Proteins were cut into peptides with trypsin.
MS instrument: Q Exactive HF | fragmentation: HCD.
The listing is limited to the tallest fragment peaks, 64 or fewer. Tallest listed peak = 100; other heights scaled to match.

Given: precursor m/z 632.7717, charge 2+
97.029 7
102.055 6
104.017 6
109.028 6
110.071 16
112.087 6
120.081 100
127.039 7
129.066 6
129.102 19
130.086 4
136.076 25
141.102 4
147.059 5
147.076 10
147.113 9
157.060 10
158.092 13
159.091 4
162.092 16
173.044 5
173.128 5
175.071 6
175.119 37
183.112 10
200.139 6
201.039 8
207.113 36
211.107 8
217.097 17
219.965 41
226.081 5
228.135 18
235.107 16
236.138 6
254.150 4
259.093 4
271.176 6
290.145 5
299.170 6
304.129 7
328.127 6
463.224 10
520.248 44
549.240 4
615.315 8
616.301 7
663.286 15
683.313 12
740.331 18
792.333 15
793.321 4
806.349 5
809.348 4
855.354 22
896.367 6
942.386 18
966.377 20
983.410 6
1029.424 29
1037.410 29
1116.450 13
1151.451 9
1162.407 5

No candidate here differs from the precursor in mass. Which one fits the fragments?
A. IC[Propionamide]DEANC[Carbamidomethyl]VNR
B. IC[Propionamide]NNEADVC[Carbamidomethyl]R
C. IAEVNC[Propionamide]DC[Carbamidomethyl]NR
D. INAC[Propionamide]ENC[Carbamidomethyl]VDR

Candidate D: INAC[Propionamide]ENC[Carbamidomethyl]VDR. How many b and y ions does each candidate match? 2 for A, 3 for B, 2 for C and 10 for D.

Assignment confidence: probable, 90%
What each peak is: 102.055 imm E, 112.087 imm R-NH3, 158.092 y1-NH3+, 175.119 y1+, 200.139 a2+, 211.107 b2-NH3+, 228.135 b2+, 271.176 a3+, 290.145 y2+, 299.170 b3+, 549.240 y4+, 663.286 y5+, 792.333 y6+, 966.377 y7+, 1037.410 y8+, 1151.451 y9+